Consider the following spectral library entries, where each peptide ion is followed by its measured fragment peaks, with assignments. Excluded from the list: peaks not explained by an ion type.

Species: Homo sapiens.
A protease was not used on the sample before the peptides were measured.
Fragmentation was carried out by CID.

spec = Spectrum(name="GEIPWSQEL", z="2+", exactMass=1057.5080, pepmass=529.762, productMz=[759.366,300.155,583.287,476.234,927.416,670.318,389.202,662.312,798.371], height=[100,23,19,16,14,6,4,3,3], assignment=["y6","b3","b5","y4","b8","b6","y3","y5","b7"])
ID confidence: secure

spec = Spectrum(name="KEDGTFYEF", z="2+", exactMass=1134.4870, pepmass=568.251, productMz=[970.414,841.367,678.310,277.117,531.241,605.258,458.191,166.086,485.713,476.706,295.126], height=[100,38,25,16,15,14,8,5,5,5,4], assignment=["b8","b7","b6","y2-H2O","b5","y4","y3","y1","b8 2+","b8-H2O 2+","y2"])
ID confidence: secure